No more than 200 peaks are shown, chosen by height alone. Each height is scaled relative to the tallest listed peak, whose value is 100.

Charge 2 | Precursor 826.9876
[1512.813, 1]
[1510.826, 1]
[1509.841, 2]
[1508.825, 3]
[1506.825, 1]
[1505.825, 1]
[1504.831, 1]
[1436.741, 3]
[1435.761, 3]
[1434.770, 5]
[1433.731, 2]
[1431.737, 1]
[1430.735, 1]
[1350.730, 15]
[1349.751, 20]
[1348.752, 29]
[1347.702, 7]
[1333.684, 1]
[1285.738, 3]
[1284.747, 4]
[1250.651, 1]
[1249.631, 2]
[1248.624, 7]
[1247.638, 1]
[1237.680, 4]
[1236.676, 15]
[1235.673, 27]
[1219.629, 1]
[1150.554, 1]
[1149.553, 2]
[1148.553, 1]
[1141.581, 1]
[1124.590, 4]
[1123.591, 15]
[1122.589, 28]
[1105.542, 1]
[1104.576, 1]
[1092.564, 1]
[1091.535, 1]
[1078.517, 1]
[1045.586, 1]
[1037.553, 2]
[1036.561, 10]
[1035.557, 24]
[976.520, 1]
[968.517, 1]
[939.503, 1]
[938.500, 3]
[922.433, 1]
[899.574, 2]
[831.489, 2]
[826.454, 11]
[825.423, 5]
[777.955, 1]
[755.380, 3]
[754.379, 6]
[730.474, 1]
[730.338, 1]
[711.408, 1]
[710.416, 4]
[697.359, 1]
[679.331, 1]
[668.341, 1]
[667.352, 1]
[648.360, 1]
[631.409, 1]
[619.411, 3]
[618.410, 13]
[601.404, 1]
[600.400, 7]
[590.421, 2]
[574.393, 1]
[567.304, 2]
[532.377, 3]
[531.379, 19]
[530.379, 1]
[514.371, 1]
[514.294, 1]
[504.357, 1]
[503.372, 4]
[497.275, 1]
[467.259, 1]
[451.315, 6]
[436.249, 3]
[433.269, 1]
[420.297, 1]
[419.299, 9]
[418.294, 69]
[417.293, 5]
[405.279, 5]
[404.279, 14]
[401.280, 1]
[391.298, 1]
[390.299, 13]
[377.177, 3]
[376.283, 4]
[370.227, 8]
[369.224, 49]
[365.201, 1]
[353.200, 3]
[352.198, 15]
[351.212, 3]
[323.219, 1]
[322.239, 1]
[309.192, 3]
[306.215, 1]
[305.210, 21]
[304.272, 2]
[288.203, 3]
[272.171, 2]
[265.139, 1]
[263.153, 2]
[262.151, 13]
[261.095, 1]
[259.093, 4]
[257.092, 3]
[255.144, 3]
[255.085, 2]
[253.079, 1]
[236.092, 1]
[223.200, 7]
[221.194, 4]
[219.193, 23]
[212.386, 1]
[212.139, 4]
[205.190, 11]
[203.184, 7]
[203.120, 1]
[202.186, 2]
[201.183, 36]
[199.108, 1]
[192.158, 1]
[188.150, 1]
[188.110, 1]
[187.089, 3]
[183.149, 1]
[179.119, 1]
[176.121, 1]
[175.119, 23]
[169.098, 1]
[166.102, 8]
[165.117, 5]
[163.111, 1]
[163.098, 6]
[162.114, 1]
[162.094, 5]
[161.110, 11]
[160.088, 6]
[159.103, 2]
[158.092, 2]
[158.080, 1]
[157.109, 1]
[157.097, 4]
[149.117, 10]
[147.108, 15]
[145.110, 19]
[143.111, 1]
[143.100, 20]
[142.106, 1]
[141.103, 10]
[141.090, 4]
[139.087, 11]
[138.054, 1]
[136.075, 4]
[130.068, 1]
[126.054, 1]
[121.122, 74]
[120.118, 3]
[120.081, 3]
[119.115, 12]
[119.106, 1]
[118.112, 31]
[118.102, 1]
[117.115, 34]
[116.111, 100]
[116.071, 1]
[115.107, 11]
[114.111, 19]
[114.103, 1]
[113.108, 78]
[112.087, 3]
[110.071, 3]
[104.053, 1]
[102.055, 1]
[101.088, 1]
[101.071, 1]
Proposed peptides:
1. [iTRAQ8plex]-LISPLAGGAAEPPR | almost certain, 99%
PTMs: an iTRAQ 8-plex tag on the N-terminus
Molecular formula: C67[13C]7H125N20[15N]O21
Bond coverage: 9 of 13
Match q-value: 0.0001
Fragment annotation: 175.119 = y1+ +R | 272.171 = y2+ +P | 369.224 = y3+ +P | 697.359 = y7+ | 754.379 = y8+ +G | 938.500 = y10+ +LA | 1035.557 = y11+ +P | 1122.589 = y12+ +S | 1235.673 = y13+ +I | 418.294 = b1+ +[iTRAQ8plex]-L | 531.379 = b2+ +I | 618.410 = b3+ +S | 1284.747 = b11+ | 157.109 = y1-H2O+ | 158.092 = y1-NH3+ | 255.144 = y2-NH3+ | 351.212 = y3-H2O+ | 352.198 = y3-NH3+ | 1104.576 = y12-H2O+ | 600.400 = b3-H2O+ | 390.299 = a1+ | 590.421 = a3+ | 467.259 = internal-PLAGGA | 102.055 = Imm-E | 112.087 = Imm-R-NH3 | 305.210 = tag ion | 113.108 = reporter ion | 114.103 = reporter ion | 114.111 = reporter ion | 115.107 = reporter ion | 116.111 = reporter ion | 117.115 = reporter ion | 118.102 = reporter ion | 118.112 = reporter ion | 119.106 = reporter ion | 119.115 = reporter ion | 120.118 = reporter ion | 121.122 = reporter ion | 176.121 = y1+ M+1 | 306.215 = tag ion M+1 | 353.200 = y3-NH3+ M+1 | 370.227 = y3+ M+1 | 419.299 = b1+ M+1 | 601.404 = b3-H2O+ M+1 | 619.411 = b3+ M+1 | 755.380 = y8+ M+1 | 939.503 = y10+ M+1 | 1036.561 = y11+ M+1 | 1123.591 = y12+ M+1 | 1124.590 = y12+ M+2 | 1236.676 = y13+ M+1 | 1237.680 = y13+ M+2

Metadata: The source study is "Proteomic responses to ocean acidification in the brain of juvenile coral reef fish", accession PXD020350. The sample under study is from Acanthochromis polyacanthus. The sample: material: whole brain; time: juvenile, 5 weeks old; extract: protein, tryptic peptides, SCX fractionated; mixed channels: control and elevated CO2 (short-term, long-term, inter-generational) for sensitive and tolerant parental phenotypes. The sample was digested using trypsin. Acquisition was done on Q Exactive HF.